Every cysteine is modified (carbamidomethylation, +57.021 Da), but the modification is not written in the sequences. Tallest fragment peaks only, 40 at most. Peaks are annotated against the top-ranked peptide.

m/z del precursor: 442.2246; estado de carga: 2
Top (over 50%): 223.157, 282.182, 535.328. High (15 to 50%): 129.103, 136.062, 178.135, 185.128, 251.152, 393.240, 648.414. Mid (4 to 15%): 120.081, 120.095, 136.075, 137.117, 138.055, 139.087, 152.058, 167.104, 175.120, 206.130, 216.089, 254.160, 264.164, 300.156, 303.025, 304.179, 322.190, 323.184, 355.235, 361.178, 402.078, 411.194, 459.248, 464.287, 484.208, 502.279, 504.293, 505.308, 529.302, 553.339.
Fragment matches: 185.128: y1 | 223.157: a2 | 251.152: b2 | 282.182: y2 | 304.179: b3-18 | 322.190: b3 | 393.240: prec-98^2 | 464.287: y4-98 | 504.293: b5-98 | 535.328: y5-98 | 648.414: y6-98
Rank 1: HIALS[+79.9663]PR[+10.0083] (low, 60%); or HLALS[+79.9663]PR[+10.0083] (very low, 35%)
These differ only by I and L, which have the same mass.

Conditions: organism=Homo sapiens. Measurements were performed with Orbitrap Fusion as the instrument.